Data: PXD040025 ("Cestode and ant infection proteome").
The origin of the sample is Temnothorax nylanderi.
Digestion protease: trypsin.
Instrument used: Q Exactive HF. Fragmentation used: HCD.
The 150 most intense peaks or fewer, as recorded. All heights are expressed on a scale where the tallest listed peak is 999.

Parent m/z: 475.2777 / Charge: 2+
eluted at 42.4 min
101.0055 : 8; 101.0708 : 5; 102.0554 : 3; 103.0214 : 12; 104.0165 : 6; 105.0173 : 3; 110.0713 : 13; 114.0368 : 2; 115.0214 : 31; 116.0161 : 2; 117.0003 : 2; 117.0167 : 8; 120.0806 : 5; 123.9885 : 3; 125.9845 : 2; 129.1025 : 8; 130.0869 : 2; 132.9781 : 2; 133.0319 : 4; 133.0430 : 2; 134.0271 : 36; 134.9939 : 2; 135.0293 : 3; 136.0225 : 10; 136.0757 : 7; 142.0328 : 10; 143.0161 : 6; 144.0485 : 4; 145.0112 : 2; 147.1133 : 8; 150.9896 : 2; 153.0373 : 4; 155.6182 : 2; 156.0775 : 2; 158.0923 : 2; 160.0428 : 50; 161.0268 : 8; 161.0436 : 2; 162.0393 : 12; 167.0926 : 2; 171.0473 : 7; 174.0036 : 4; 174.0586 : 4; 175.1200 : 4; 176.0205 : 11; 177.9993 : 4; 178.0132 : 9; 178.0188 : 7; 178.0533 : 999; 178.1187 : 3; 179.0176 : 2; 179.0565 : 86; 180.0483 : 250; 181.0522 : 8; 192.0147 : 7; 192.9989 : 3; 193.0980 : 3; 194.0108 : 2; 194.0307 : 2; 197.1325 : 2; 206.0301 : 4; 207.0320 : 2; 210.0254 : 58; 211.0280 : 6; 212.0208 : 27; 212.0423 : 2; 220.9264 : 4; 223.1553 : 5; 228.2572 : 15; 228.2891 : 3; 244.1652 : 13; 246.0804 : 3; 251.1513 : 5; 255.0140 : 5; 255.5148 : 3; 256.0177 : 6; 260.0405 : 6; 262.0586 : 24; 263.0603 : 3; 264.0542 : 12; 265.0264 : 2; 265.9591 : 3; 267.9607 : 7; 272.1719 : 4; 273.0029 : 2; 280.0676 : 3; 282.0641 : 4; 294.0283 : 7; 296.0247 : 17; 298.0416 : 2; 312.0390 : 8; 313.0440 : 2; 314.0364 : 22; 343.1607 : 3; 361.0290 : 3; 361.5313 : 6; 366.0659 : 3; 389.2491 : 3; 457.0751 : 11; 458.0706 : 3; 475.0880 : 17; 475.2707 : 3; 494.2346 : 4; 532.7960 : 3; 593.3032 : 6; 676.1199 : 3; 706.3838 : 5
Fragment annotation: 147.1133 is y1 | 244.1652 is y2 | 251.1513 is b2 | 494.2346 is b4 | 593.3032 is b5 | 706.3838 is b6 | 129.1025 is y1-H2O | 130.0869 is y1-NH3 | 223.1553 is a2 | 101.0708 is immonium Q | 110.0713 is immonium H
Best match: HIQDVLPK - 60%
Neutral mass: 948.541 Da